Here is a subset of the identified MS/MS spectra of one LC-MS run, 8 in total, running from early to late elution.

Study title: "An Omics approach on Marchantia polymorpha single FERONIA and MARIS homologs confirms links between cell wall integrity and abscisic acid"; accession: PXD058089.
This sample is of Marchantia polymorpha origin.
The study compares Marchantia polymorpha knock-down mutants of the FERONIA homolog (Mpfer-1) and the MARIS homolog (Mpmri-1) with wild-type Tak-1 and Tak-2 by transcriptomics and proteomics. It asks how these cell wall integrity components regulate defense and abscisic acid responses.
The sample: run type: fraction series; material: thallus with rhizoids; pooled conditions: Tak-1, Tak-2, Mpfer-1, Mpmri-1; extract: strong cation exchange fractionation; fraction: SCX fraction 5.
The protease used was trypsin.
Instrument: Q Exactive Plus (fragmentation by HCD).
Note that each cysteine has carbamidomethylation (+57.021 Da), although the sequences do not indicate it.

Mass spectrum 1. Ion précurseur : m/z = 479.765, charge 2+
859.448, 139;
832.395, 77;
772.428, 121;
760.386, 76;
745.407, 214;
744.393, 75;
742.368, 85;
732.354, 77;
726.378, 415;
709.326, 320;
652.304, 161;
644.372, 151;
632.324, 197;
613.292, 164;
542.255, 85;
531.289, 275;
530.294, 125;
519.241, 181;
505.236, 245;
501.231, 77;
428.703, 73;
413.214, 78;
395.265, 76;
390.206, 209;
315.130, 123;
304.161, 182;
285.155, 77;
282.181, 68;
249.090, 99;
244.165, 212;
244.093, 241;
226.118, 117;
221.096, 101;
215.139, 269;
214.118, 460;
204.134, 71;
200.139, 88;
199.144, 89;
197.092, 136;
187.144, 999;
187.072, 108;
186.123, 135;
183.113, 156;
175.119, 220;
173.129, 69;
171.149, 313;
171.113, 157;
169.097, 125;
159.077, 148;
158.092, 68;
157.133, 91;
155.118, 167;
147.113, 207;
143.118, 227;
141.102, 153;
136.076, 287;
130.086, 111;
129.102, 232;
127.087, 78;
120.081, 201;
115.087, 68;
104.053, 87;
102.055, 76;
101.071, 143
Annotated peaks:
y1 +K	147.11
y4 +ENE	519.24
y5 +L	632.32
y6 +L	745.41
y7 +N	859.45
b2 +VN	214.12
y1-H2O	129.10
y1-NH3	130.09
y4-H2O	501.23
b2-NH3	197.09
a2	186.12
imm. E	102.06
Proposed peptide: VNLLENEK
Probability: 0.99
Alternative assignments: none
Modifications: none
Calculated mass: 957.5131 Da

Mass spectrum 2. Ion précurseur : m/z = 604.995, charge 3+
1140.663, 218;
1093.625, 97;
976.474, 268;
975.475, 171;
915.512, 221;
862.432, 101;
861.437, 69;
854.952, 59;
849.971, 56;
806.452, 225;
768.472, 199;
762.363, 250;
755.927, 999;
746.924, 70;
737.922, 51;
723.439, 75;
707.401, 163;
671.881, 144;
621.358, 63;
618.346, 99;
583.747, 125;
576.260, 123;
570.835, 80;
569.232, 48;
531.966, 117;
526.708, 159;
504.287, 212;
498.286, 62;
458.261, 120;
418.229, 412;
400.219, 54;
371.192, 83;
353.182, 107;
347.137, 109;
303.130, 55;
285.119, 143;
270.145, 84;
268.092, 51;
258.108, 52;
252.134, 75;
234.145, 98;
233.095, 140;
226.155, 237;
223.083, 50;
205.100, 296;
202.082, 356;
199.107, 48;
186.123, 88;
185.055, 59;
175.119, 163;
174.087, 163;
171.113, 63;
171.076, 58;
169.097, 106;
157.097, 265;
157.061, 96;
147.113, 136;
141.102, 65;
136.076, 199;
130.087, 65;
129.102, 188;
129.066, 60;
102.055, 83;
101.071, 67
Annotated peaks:
y1 +K	147.11
y2 +S	234.15
y4 +PS	418.23
y6 +SL	618.35
y9 +PTV	915.51
y9++	458.26
y11 +PK	1140.66
y11++	570.84
y12++ +T	621.36
y13++ +T	671.88
y14++ +A	707.40
y15++ +P	755.93
y15+++	504.29
y16++ +T	806.45
y17++ +S	849.97
b2 +NS	202.08
b3 +T	303.13
y1-H2O	129.10
y1-NH3	130.09
y4-H2O	400.22
y15-H2O++	746.92
b2-NH3	185.06
b3-H2O	285.12
a2	174.09
int. PA-CO	141.10
int. PA	169.10
int. TP-CO	171.11
int. TP	199.11
int. PK	226.16
int. TPA-H2O	252.13
int. TPA	270.15
int. TPAT	371.19
Proposed peptide: NSTPATTPKPTVSLPSSK
Probability: 0.99
Alternative assignments: none
Modifications: none
Calculated mass: 1811.9629 Da
Probably co-isolated: TMNVSEEIER [z=2] - y1 175.12, b2 233.10, b3 347.14, y6 762.36, y7 861.44, y8 975.48

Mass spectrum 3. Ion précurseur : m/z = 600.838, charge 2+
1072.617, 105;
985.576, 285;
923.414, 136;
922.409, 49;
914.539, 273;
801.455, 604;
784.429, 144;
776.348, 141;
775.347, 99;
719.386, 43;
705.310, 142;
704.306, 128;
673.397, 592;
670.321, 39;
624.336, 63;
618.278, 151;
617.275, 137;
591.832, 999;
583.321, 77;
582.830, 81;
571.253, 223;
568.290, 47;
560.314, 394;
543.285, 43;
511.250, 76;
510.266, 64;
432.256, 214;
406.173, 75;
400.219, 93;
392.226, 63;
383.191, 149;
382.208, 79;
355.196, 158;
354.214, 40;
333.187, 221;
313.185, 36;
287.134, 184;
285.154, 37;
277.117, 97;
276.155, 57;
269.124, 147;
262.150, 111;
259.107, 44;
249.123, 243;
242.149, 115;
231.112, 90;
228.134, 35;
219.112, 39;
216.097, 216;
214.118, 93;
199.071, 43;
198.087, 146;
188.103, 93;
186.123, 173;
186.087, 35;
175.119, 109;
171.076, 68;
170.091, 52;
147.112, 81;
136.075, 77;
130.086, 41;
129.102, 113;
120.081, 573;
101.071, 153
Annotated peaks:
y1 +R	175.12
y2 +S	262.15
y3 +A	333.19
y4 +V	432.26
y5 +Q	560.31
y6 +L	673.40
y7 +Q	801.46
y8 +L	914.54
y9 +A	985.58
y10 +S	1072.62
b2 +QS	216.10
b3 +A	287.13
b4 +L	400.22
y5-NH3	543.29
y7-NH3	784.43
y7-H2O++	392.23
b2-H2O	198.09
b2-NH3	199.07
b3-H2O	269.12
b4-H2O	382.21
b4-NH3	383.19
b5-H2O	510.27
b5-NH3	511.25
b6-NH3	624.34
a1	101.07
a2	188.10
parent-H2O++	591.83
int. QV	228.13
int. LQ	242.15
int. ALQ	313.19
Proposed peptide: QSALQLQVASR
Probability: 0.99
Alternative assignments: none
Modifications: none
Calculated mass: 1199.6622 Da
Probably co-isolated: EFFASPDEEK [z=2] - y1 147.11, y2 276.16, b2 277.12, y5 617.28, y6 704.31, y7 775.35, y8 922.41

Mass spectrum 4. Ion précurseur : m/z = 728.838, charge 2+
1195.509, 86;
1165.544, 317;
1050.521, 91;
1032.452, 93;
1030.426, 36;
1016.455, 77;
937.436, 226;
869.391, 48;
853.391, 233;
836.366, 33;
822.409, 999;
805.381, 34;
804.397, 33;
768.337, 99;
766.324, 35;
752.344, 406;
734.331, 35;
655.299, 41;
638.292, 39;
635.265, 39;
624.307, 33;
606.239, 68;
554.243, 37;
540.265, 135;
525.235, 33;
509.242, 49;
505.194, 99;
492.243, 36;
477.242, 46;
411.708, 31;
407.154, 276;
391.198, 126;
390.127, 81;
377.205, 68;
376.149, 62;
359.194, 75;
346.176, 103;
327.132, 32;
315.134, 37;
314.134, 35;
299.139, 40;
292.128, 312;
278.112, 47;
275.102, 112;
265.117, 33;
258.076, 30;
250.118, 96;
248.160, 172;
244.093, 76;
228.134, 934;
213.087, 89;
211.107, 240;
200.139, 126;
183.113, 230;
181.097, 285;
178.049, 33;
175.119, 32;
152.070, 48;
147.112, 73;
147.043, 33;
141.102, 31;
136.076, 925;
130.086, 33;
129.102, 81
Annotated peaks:
y1 +R	175.12
y4 +SNT	477.24
y5 +F	624.31
y7 +PT	822.41
y7++	411.71
y8 +D	937.44
y9 +L	1050.52
y10 +D	1165.54
b2 +YQ	292.13
b3 +D	407.15
b5 +LD	635.27
y7-H2O	804.40
y7-NH3	805.38
b2-NH3	275.10
b3-NH3	390.13
int. DP	213.09
int. QD	244.09
int. DPT	314.13
int. PTF	346.18
imm. Y	136.08
Proposed peptide: YQDLDPTFSNTR
Probability: 0.99
Alternative assignments: none
Modifications: none
Calculated mass: 1455.6630 Da

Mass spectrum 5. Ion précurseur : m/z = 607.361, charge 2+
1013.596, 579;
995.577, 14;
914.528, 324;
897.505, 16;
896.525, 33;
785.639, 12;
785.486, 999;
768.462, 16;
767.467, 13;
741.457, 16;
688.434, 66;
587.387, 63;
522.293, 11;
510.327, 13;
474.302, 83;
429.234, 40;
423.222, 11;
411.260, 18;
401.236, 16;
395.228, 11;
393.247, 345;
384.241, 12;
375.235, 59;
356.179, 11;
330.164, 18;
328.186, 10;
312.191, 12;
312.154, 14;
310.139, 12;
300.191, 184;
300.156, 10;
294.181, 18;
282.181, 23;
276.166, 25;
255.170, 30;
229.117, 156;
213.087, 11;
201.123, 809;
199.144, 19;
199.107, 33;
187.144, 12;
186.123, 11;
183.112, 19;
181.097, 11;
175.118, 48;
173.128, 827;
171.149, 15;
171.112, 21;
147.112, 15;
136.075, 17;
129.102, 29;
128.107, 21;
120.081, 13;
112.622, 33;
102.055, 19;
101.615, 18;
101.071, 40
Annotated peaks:
y1 +R	175.12
y2 +T	276.17
y3 +V	375.24
y4 +V	474.30
y5 +L	587.39
y6 +T	688.43
y7 +P	785.49
y7++	393.25
y8 +E	914.53
y9 +V	1013.60
b2 +TV	201.12
b3 +V	300.19
b4 +E	429.23
y7-NH3	768.46
y7-H2O++	384.24
y8-H2O	896.53
y8-NH3	897.51
y9-H2O	995.58
b2-H2O	183.11
b3-H2O	282.18
a2	173.13
a4	401.24
int. PT-CO	171.11
int. VV-CO	171.15
int. PT-H2O	181.10
int. PT	199.11
int. VV	199.14
int. VE	229.12
int. PTL-H2O	294.18
int. PTL	312.19
int. VVE	328.19
int. PTLV	411.26
int. PTLVV	510.33
imm. E	102.06
Proposed peptide: TVVEPTLVVTR
Probability: 0.99
Alternative assignments: none
Modifications: none
Calculated mass: 1212.7078 Da

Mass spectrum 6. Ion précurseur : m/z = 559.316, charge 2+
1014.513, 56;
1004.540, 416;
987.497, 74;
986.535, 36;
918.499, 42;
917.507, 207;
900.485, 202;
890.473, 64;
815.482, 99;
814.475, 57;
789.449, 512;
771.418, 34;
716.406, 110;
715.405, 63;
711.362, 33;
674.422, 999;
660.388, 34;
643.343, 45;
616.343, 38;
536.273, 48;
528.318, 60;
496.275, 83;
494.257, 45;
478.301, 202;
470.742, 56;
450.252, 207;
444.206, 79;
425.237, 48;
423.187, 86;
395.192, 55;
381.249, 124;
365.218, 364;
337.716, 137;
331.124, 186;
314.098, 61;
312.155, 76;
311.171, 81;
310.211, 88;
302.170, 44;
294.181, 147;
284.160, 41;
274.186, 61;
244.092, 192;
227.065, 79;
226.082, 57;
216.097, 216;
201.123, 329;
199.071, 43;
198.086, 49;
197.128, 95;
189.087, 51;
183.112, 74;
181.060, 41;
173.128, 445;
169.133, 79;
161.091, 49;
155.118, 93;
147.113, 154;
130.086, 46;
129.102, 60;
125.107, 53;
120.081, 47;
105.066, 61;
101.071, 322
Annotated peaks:
y1 +K	147.11
y2 +F	294.18
y3 +A	365.22
y4 +I	478.30
y6 +PV	674.42
y6++	337.72
y7 +D	789.45
y8 +Q	917.51
y9 +S	1004.54
b2 +LS	201.12
b4 +QD	444.21
y1-H2O	129.10
y1-NH3	130.09
y8-NH3	900.49
y8-H2O++	450.25
y9-H2O	986.54
y9-NH3++	494.26
b2-H2O	183.11
b3-H2O	311.17
b3-NH3	312.16
a2	173.13
int. PV-CO	169.13
int. PV	197.13
int. SQ-H2O	198.09
int. SQ	216.10
int. QD	244.09
int. PVI	310.21
int. SQD	331.12
int. PVIA	381.25
int. DPVI	425.24
int. PVIAF	528.32
imm. Q	101.07
imm. F	120.08
Proposed peptide: LSQDPVIAFK
Probability: 0.95
Alternative assignments: none
Modifications: none
Calculated mass: 1116.6179 Da
Probably co-isolated: TSIVVLNDVR [z=2] - b2 189.09, y2 274.19, b3 302.17, y5 616.34, y6 715.41, y7 814.48

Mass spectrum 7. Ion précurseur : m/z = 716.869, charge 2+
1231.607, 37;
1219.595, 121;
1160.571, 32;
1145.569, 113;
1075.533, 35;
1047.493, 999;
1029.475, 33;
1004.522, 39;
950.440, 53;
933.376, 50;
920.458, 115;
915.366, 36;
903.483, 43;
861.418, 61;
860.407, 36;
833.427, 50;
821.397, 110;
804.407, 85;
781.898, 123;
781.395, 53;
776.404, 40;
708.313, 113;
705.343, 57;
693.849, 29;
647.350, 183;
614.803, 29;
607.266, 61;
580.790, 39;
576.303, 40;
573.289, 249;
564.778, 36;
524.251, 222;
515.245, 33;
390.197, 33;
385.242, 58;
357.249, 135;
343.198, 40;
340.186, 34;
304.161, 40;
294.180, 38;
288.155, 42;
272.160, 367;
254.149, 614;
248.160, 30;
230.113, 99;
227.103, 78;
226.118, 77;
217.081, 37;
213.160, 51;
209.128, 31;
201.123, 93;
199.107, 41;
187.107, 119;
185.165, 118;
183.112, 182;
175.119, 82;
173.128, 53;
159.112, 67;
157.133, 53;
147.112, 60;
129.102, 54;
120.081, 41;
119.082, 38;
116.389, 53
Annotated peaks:
y1 +R	175.12
y2 +E	304.16
y5 +SSE	607.27
y6 +T	708.31
y7 +L	821.40
y8 +E	950.44
y9 +P	1047.49
y9++	524.25
y10 +L	1160.57
y10++	580.79
y11 +A	1231.61
b2 +LS	201.12
b3 +A	272.16
b4 +L	385.24
y9-H2O	1029.48
y9-H2O++	515.25
b2-H2O	183.11
b3-H2O	254.15
a2	173.13
a4	357.25
int. PE-CO	199.11
int. SE	217.08
int. PE	227.10
int. LPE	340.19
Proposed peptide: LSALPELTSSEER as its M+1 isotope
Probability: 0.90
Alternative assignments: none
Modifications: none
Calculated mass: 1430.7253 Da
Probably co-isolated: SVTPQSWPGQFAK [z=2] - y1 147.11, b2 187.11, b3 288.16, y6 647.35, y7 833.43, y8 920.46, y10 1145.57

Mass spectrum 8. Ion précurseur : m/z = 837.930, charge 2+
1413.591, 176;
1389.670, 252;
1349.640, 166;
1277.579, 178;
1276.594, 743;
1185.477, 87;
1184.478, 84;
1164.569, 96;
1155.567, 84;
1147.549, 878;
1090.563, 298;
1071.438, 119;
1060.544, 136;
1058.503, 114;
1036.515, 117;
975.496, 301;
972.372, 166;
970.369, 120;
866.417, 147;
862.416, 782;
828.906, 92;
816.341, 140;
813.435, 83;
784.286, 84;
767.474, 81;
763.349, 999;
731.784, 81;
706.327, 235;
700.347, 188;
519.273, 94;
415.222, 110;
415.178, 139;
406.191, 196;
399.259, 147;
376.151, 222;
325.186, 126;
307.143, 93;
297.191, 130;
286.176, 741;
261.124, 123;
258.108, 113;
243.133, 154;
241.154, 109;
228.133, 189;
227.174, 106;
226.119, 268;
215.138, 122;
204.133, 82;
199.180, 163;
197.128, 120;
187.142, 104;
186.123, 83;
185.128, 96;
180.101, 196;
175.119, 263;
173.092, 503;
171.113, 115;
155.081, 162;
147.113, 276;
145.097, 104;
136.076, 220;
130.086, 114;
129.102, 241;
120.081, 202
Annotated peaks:
y1 +R	175.12
y6	706.33
y7 +G	763.35
y8 +V	862.42
y9 +I	975.50
y11 +GD	1147.55
y12 +E	1276.59
y13 +I	1389.67
b2 +TA	173.09
b3 +I	286.18
b4 +I	399.26
b7 +EGD	700.35
b8 +I	813.44
b2-H2O	155.08
a2	145.10
int. AI	185.13
int. II-CO	199.18
int. IE-CO	215.14
int. II	227.17
int. IE	243.13
int. IEGD	415.18
Proposed peptide: TAIIEGDIVGGTCVNR
Probability: 0.99
Alternative assignments: none
Modifications: only the fixed ones
Calculated mass: 1673.8407 Da